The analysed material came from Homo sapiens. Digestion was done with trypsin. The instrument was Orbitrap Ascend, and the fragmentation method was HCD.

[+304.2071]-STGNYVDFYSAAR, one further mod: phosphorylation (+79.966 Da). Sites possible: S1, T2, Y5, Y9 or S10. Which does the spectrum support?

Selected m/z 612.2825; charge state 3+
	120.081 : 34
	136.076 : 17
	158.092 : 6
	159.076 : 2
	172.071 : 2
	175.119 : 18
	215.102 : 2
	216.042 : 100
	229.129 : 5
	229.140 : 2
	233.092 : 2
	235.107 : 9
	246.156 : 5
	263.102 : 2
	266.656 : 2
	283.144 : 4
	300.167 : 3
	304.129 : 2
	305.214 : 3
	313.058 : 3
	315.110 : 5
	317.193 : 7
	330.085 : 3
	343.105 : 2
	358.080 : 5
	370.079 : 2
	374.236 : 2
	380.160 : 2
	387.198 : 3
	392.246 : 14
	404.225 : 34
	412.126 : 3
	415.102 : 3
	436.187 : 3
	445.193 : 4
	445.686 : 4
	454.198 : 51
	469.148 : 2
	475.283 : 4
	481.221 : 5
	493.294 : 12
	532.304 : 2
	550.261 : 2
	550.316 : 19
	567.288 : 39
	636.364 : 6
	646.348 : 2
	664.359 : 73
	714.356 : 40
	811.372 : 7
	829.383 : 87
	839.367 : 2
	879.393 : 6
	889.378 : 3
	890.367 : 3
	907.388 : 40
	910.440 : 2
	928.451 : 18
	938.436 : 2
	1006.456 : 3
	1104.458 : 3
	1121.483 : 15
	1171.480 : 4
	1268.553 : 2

Position of the modification: Y5. Written out: [+304.2071]-STGNY[+79.9663]VDFYSAAR. Take b(2)+ at 493.294, b(3)+ at 550.316 and b(4)+ at 664.359: this evidence fits Y5 and not T2. Agreement with b(1)+ at 392.246, b(3)+ at 550.316 and b(4)+ at 664.359 is found for Y5 but not for S1. Ion(s) y(6)+ at 714.356, y(7)+ at 829.383 and b(5)+ at 907.388: match for Y5, no match for Y9.

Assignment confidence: 0.99
Annotated peaks: 120.081 imm(F) | 136.076 imm(Y) | 158.092 y(1)-NH3+ | 159.076 internal TG | 172.071 internal GN | 175.119 y(1)+ | 215.102 internal VD | 216.042 imm(Y(ph)) | 229.129 y(2)-NH3+ | 235.107 internal DF-CO | 246.156 y(2)+ | 263.102 internal DF | 300.167 y(3)-NH3+ | 305.214 cleaved tag | 315.110 internal Y[+79.9663]V-CO | 317.193 y(3)+ | 330.085 internal NY[+79.9663]-CO | 343.105 internal Y[+79.9663]V | 358.080 internal NY[+79.9663] | 387.198 y(4)-NH3+ | 392.246 b(1)+ | 404.225 y(4)+ | 415.102 internal GNY[+79.9663] | 475.283 b(2)-H2O+ | 493.294 b(2)+ | 532.304 b(3)-H2O+ | 550.261 y(5)-NH3+ | 550.316 b(3)+ | 567.288 y(5)+ | 636.364 a(4)+ | 646.348 b(4)-H2O+ | 664.359 b(4)+ | 714.356 y(6)+ | 811.372 y(7)-H2O+ | 829.383 y(7)+ | 879.393 a(5)+ | 889.378 b(5)-H2O+ | 890.367 b(5)-NH3+ | 907.388 b(5)+ | 910.440 y(8)-H2O+ | 928.451 y(8)+ | 1006.456 b(6)+ | 1104.458 b(7)-NH3+ | 1121.483 b(7)+ | 1171.480 y(9)+ | 1268.553 b(8)+